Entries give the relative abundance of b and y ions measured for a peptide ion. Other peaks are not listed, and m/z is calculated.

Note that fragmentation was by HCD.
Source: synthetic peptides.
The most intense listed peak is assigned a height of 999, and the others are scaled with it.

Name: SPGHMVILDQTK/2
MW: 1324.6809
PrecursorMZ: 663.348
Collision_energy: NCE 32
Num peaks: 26
147.113 340 y1
185.092 210 b2
242.114 40 b3
248.160 480 y2
361.686 30 b7++
376.219 280 y3
379.172 500 b4
475.742 60 b9++
491.246 420 y4
510.213 440 b5
542.795 819 y9++
571.305 330 y10++
590.295 20 b11++
604.330 529 y5
609.281 490 b6
619.832 579 y11++
717.414 629 y6
722.365 370 b7
816.483 899 y7
835.449 180 b8
947.523 999 y8
950.476 350 b9
1078.535 140 b10
1084.582 140 y9
1141.603 350 y10
1179.583 80 b11

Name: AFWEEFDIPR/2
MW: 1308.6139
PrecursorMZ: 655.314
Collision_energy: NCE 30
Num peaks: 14
175.119 60 y1
219.113 180 b2
272.172 599 y2
385.256 400 y3
405.192 120 b3
500.283 280 y4
534.235 80 b4
546.261 100 y8++
619.796 20 y9++
647.351 519 y5
663.277 30 b5
776.394 929 y6
905.436 999 y7
1091.516 629 y8

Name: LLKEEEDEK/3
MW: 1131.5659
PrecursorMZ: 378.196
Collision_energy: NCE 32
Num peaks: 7
147.113 909 y1
276.155 879 y2
391.182 210 y3
453.706 490 y7++
520.225 280 y4
649.268 320 y5
778.310 999 y6

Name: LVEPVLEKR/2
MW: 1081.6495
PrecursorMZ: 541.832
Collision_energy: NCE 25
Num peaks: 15
175.119 44 y1
213.160 705 b2
303.214 118 y2
342.202 264 b3
371.235 441 y6++
432.257 44 y3
435.756 455 y7++
439.255 29 b4
485.290 132 y8++
545.341 73 y4
644.409 44 y5
741.462 999 y6
780.450 29 b7
870.504 485 y7
969.573 29 y8

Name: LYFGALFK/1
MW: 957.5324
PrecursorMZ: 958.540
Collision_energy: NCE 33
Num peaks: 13
147.113 250 y1
277.155 420 b2
294.181 749 y2
407.265 689 y3
424.223 120 b3
478.302 300 y4
481.245 220 b4
535.324 659 y5
552.282 999 b5
665.366 370 b6
682.392 819 y6
812.434 80 b7
845.456 220 y7

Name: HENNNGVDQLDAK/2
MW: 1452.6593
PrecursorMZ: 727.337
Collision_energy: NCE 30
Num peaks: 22
147.113 333 y1
218.150 932 y2
267.109 999 b2
333.177 400 y3
381.152 133 b3
446.261 200 y4
495.195 133 b4
574.320 400 y5
609.238 200 b5
666.259 133 b6
689.346 333 y6
765.327 333 b7
845.436 200 y8
880.354 333 b8
959.479 133 y9
1008.413 200 b9
1073.522 133 y10
1121.497 133 b10
1187.565 599 y11
1236.524 400 b11
1307.561 133 b12
1316.608 266 y12

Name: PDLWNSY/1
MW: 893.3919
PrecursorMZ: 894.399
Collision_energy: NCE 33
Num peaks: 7
213.087 799 b2
269.113 50 y2
326.171 999 b3
383.156 30 y3
512.250 170 b4
626.293 140 b5
713.325 50 b6

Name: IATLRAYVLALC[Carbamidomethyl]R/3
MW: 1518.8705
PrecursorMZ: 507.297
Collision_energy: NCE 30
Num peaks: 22
175.119 50 y1
185.128 190 b2
260.139 10 y4++
316.681 20 y5++
335.150 60 y2
395.235 20 b7++
444.769 10 b8++
448.234 200 y3
519.271 390 y4
561.316 20 y9++
617.858 70 y10++
626.398 30 b6
632.355 280 y5
668.382 999 y11++
703.900 869 y12++
731.423 60 y6
789.462 140 b7
888.530 210 b8
894.487 10 y7
965.524 20 y8
1001.614 40 b9
1072.651 20 b10